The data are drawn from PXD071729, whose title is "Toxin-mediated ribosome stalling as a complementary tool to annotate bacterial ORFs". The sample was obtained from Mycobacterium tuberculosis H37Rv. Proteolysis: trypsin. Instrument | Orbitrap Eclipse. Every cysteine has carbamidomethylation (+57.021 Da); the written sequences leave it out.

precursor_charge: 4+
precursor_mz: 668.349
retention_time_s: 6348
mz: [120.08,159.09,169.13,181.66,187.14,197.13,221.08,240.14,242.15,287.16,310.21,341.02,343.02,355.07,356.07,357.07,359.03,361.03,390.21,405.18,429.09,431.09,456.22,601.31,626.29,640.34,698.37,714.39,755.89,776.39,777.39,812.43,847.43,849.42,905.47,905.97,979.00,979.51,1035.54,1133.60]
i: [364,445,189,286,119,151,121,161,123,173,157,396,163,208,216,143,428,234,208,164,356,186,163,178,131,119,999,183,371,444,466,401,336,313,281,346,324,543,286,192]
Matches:
  ISGM(ox)PVLFWLDPYRPHENELIK | very likely
Molecular formula: C125H188N30O33S
Calculated monoisotopic mass: 2669.3676 Da
Bond coverage: 8 of 21
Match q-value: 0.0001
Protein match: Isocitrate dehydrogenase [NADP] 2 (icd-2, O53611)
Residues: 482-503
Protein's organism: Mycobacterium tuberculosis
Neutral mass: 2669.367 Da
Order taken from the database: I1-M4, P5-V6, P12-E19, L20-K22
Ion assignments:
120.08  immonium F
159.09  immonium W
169.13  int PV-CO
187.14  y3 2+
197.13  int PV
240.14  b3-H2O
310.21  int PVL
405.18  b4
601.31  b6
698.37  y11 2+
714.39  b7
755.89  y12 2+
812.43  y13 2+
905.47  y14 2+
905.97  y14 2+ 13C
979.00  y15 2+
979.51  y15 2+ 13C
1035.54  y16 2+
1133.60  y18 2+